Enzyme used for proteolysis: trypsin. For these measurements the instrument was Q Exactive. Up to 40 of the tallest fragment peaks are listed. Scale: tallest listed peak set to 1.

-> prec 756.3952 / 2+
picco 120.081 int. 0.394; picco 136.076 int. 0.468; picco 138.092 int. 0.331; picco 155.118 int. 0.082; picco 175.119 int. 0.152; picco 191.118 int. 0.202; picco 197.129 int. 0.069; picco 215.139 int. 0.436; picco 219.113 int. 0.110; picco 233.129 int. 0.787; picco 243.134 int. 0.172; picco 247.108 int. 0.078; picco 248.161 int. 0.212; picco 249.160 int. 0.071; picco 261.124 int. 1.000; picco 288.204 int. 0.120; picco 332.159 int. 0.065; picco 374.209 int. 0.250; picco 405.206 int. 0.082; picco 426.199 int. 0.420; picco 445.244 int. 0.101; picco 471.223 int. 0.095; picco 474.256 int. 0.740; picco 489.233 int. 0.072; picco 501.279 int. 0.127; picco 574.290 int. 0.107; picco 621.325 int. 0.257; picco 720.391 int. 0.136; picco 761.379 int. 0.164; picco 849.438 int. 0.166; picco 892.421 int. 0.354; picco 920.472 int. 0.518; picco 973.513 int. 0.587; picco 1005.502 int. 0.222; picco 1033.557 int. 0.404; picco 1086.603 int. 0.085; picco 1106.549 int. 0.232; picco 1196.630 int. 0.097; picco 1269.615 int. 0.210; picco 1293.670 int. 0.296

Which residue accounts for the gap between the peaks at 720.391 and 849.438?
For a gap of 129.047, the match is glutamate (E), with residue mass 129.043.

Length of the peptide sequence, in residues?
It has 13 residues.

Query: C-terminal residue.
Residue: lysine (K).

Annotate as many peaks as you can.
[(248.16, "y2 +TK"), (474.26, "y4 +PE"), (621.33, "y5 +F"), (720.39, "y6 +V"), (849.44, "y7 +E"), (920.47, "y8 +A"), (1033.56, "y9 +I"), (1196.63, "y10 +Y"), (1293.67, "y11 +P"), (219.11, "b2 +FA"), (191.12, "a2"), (332.16, "int. APY"), (374.21, "int. PYI"), (445.24, "int. APYI"), (574.29, "int. PYIAE"), (120.08, "imm F"), (136.08, "imm Y")]

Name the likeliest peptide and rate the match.
FAPYIAEVFPETK
Assignment confidence: 0.99

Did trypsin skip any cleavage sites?
Missed sites: 0.

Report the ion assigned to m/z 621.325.
m/z 621.325 corresponds to y5, i.e. the last 5 residues (FPETK), charge 1+.

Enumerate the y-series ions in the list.
y2, y4, y5, y6, y7, y8, y9, y10 and y11.

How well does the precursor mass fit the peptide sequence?
Compared with the calculated m/z (756.3927), the error amounts to +3.3 ppm.